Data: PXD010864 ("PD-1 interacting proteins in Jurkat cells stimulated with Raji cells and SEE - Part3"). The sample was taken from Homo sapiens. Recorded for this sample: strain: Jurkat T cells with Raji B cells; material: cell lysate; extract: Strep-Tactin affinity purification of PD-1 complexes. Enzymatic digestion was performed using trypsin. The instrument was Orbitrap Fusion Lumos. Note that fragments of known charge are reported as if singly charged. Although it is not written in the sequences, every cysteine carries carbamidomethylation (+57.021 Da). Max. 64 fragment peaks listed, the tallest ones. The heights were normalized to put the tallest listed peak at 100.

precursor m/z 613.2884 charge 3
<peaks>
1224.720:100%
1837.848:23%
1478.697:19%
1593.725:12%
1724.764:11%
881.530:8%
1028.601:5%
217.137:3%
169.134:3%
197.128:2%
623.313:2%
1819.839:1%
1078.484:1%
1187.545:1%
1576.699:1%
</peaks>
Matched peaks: a(2) 217.14; y(5) 623.31; b(10) 1078.48; y(14)-NH3 1576.70; y(14) 1593.73; y(15) 1724.76; precursor 1837.85
Call: IMDPNIVGSEHYDVAR, carrying a sodium ion in place of a proton (+21.982 Da) at an undetermined site
Confidence: 0.40
Precursor neutral mass: 1836.843 Da